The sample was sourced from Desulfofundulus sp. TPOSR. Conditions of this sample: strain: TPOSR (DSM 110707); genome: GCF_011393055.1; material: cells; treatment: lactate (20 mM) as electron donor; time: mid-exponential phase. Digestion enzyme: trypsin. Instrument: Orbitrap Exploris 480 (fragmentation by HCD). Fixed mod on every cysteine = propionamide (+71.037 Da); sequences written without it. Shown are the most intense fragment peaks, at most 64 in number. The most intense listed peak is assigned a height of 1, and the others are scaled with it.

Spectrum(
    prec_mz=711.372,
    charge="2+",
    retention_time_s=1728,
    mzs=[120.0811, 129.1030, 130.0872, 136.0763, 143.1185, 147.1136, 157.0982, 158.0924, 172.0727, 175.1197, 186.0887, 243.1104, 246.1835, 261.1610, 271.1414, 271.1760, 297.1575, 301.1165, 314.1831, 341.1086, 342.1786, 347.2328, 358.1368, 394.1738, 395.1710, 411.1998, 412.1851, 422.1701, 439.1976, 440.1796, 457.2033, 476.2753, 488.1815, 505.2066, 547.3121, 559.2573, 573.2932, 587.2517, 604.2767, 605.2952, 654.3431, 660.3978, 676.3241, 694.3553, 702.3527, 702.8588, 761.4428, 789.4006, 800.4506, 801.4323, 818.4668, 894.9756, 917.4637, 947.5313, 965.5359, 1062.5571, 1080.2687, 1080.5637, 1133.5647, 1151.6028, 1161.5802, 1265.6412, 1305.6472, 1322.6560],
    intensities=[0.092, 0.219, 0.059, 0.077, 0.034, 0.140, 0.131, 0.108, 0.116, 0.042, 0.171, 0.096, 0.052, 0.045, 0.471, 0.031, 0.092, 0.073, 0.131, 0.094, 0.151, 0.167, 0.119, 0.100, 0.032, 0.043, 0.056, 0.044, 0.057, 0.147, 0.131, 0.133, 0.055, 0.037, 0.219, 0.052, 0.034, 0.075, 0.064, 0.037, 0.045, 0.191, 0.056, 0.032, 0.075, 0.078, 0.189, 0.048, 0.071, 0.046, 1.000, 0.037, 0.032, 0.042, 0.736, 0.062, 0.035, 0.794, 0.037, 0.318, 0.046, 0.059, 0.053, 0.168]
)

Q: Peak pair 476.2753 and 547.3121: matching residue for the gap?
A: The observed gap, 71.0368, agrees with the residue mass of alanine (A), 71.0371.

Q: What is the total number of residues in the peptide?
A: Number of residues: 14.

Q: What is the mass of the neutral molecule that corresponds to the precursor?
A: 1420.729 Da, obtained as 2 × (m/z − 1.00728).

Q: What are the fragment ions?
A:
y1	147.1136
y2	246.1835
y3	347.2328
y4	476.2753
y5	547.3121
y6	660.3978
y7	761.4428
y8	818.4668
y9	965.5359
y10	1080.5637
y11	1151.6028
y12	1265.6412
y13	1322.6560
b2	157.0982
b3	271.1414
b4	342.1786
b5	457.2033
b6	604.2767
y1-NH3	130.0872
y8-H2O	800.4506
y8-NH3	801.4323
y9-H2O	947.5313
y10-H2O	1062.5571
y13-NH3	1305.6472
b5-H2O	439.1976
b5-NH3	440.1796
b6-NH3	587.2517
a2	129.1030
a4	314.1831
p-NH3^2+	702.8588
NA-CO internal	158.0924
GN internal	172.0727
NA internal	186.0887
GNA internal	243.1104
NAD internal	301.1165
GNAD internal	358.1368
imm. F	120.0811

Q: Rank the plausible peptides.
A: VGNADFGTLAETVK
Match probability: 0.99
Also possible: none close

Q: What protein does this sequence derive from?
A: UPF0210 protein SAMN02745219_00114 (SAMN02745219_00114, A0A1M6AEU4, Desulfofundulus thermosubterraneus), residues 231 to 244.